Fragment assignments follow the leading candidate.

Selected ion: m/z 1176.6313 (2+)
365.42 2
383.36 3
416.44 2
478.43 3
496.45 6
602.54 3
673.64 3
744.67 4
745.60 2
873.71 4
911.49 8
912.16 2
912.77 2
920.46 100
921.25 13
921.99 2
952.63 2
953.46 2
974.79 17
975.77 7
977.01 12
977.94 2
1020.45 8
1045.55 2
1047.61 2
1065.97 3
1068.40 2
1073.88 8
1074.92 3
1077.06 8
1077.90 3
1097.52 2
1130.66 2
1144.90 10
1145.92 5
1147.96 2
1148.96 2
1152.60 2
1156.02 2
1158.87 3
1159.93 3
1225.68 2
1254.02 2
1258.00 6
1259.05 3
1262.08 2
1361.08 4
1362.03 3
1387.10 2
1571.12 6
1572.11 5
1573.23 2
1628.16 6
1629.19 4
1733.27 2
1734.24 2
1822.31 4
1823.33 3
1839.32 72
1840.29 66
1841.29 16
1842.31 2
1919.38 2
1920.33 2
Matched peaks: {"y5": 602.54, "y6 +A": 673.64, "y7 +A": 744.67, "y8 +E": 873.71, "y9 +T": 974.79, "y10 +V": 1073.88, "y11 +A": 1144.90, "y12 +L": 1258.00, "y13 +E": 1387.10, "y15 +PS": 1571.12, "y16 +G": 1628.16, "y18 +PN": 1839.32, "y18^2": 920.46, "y19^2 +I": 977.01, "y20^2 +S": 1020.45, "y21^2 +I": 1077.06, "y18-17": 1822.31, "b4-18": 383.36, "b5-18": 496.45, "b14-18": 1361.08, "y7 13C": 745.60, "y9 13C": 975.77, "y10 13C": 1074.92, "y11 13C": 1145.92, "y12 13C": 1259.05, "y15 13C": 1572.11, "y16 13C": 1629.19, "y18-17 13C": 1823.33, "y18 13C": 1840.29}
Call: TVISIPNGPSELAVTEAAWGLAR
ID confidence: very strong
Error: -0.2 ppm; Intensity explained: 79%; Bond coverage: 15 of 22; Protein match: Fructose-bisphosphate aldolase (SELMODRAFT_227983, D8RHD1); Position in protein: 179-201; Protein's organism: Selaginella moellendorffii; Neutral mass: 2351.248 Da

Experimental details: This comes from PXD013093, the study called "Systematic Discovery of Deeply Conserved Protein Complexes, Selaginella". The material is from Selaginella moellendorffii. The sample: run type: fraction series; material: green tissue; extract: native protein extract, size exclusion chromatography; fraction: SEC fraction 23. Digestion protease: trypsin. Instrument used: Orbitrap Fusion Lumos. Expect fragment mass errors of up to 0.5 m/z.